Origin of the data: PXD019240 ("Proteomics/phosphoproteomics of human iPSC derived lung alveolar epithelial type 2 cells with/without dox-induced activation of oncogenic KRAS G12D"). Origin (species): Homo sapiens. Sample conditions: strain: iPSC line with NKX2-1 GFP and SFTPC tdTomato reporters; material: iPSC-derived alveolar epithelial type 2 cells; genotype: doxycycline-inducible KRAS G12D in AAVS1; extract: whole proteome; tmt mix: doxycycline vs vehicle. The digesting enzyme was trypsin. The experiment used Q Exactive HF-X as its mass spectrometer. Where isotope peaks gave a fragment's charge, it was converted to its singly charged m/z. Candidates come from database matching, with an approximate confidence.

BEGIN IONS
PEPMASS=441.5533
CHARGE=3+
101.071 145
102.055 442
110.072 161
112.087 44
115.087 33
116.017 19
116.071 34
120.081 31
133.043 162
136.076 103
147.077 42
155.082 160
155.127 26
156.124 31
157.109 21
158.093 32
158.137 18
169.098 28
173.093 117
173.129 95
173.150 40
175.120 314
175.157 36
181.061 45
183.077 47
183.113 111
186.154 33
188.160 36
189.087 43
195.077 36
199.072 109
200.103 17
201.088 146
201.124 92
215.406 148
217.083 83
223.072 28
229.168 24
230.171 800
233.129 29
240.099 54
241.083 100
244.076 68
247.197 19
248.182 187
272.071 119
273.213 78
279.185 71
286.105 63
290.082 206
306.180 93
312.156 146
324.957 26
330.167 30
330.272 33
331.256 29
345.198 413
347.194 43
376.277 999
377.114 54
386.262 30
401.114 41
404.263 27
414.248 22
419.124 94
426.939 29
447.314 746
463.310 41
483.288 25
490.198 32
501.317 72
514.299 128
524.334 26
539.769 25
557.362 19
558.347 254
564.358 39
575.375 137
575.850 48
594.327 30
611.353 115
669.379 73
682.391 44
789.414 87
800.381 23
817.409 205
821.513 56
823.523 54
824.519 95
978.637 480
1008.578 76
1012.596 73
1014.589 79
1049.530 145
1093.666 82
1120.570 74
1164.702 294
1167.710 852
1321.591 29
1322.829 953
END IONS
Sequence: LSEC[+57.0215]EEQAK[+229.1629] [secure]
Calculated mass: 1321.6387 Da; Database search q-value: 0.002; Protein: Staphylococcal nuclease domain-containing protein 1 (SND1, Q7KZF4); Position in protein: 149-157; Protein's organism: Homo sapiens
Peak identities:
y1: 376.277
tag ion: 230.171
y2: 447.314
imm E: 102.055
y3-NH3: 558.347
imm C(cam): 133.043
b3-H2O: 312.156
imm Q: 101.071
y3: 575.375
b2-H2O: 183.113
a2: 173.129
int. EC[+57.0215]E: 419.124
b2: 201.124
int. SEC[+57.0215]: 377.114
int. EC[+57.0215]E-H2O: 401.114
b4: 490.198
b3: 330.167
y3-H2O: 557.362